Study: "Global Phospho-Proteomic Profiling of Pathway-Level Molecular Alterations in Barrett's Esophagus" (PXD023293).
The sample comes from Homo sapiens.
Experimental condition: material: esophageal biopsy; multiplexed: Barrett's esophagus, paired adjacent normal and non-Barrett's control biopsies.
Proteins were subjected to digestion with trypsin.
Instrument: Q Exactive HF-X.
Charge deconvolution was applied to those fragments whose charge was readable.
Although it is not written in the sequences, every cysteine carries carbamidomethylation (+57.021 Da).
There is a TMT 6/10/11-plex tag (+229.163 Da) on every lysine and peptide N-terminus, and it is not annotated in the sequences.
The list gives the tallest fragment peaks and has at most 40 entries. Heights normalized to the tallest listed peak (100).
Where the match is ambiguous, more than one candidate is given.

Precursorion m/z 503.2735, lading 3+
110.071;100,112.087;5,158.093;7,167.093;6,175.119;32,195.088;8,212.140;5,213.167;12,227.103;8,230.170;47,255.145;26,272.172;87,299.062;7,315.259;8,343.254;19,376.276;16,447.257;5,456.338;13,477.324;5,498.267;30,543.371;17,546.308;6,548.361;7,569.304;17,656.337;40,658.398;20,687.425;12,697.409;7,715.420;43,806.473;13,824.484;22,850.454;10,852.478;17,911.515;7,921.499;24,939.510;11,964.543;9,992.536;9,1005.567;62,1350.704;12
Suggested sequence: LLSN[+0.9840]GHSAPEPR, very strong, 99%
Chemical formula: C62[13C]4H107N18[15N]O21
Share of listed intensity explained: 79%
Bonds covered: 10 of 11
Source protein: Taperin (TPRN, Q4KMQ1)
Residues: 220-231
Order not shown by the fragments: P9-E10
Matched peaks:
110.071;100 immonium H,112.087;5 immonium R-NH3,158.093;7 y1-NH3,167.093;6 int GH-CO,175.119;32 y1,195.088;8 int GH,212.140;5 none,213.167;12 none,227.103;8 int PE,230.170;47 whole tag,255.145;26 y2-NH3,272.172;87 y2,299.062;7 none,315.259;8 a1,343.254;19 b1,376.276;16 none,447.257;5 none,456.338;13 b2,477.324;5 none,498.267;30 y4,543.371;17 b3,546.308;6 none,548.361;7 none,569.304;17 y5,656.337;40 y6,658.398;20 b4,687.425;12 a5,697.409;7 b5-H2O,715.420;43 b5,806.473;13 none,824.484;22 a6,850.454;10 none,852.478;17 b6,911.515;7 a7,921.499;24 b7-H2O,939.510;11 b7,964.543;9 none,992.536;9 b8-H2O,1005.567;62 none,1350.704;12 none